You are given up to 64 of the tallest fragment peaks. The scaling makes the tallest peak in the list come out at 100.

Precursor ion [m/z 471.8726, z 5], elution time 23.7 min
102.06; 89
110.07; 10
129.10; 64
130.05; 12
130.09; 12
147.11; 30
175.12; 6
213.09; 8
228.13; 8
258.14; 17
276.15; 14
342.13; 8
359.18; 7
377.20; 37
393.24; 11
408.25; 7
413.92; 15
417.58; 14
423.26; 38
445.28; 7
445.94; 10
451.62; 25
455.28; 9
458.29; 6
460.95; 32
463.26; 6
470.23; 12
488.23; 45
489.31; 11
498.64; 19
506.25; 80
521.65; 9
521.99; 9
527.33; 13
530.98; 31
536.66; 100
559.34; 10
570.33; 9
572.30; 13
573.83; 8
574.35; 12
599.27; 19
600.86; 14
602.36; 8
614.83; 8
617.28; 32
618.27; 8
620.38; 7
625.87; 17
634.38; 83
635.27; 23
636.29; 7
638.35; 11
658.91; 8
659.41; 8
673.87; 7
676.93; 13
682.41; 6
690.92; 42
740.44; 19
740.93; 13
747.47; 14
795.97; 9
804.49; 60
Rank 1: KYLLKDKAGIHIINLEETEK (99%)
PTMs: none
Theoretical neutral mass: 2354.3209 Da
Matched intensity: 67%
Backbone bonds with an ion: 10 of 19
Protein match: Small ribosomal subunit protein uS2 (rpsB, B2UPX6)
Protein's organism: Akkermansia muciniphila
Annotated peaks:
147.11: y1 +K
276.15: y2 +E
377.20: y3 +T
506.25: y4 +E
445.28: b7++
634.38: b11++
423.26: b11+++
690.92: b12++ +I
460.95: b12+++
747.47: b13++ +I
498.64: b13+++
804.49: b14++ +N
536.66: b14+++
574.35: b15+++ +L
129.10: y1-H2O
130.09: y1-NH3
258.14: y2-H2O
488.23: y4-H2O
617.28: y5-H2O
625.87: b11-NH3++
682.41: b12-NH3++
795.97: b14-NH3++
228.13: int(IN)
102.06: E immonium
110.07: H immonium

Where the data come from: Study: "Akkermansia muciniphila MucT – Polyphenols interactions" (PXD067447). organism=Akkermansia muciniphila ATCC BAA-835. Sample details: strain: MucT (ATCC BAA-835); material: cells; medium: basal medium; treatment: vehicle control; time: 21 h. Digestion was done with trypsin. For these measurements the instrument was Orbitrap Exploris 480 and fragmentation was done by HCD.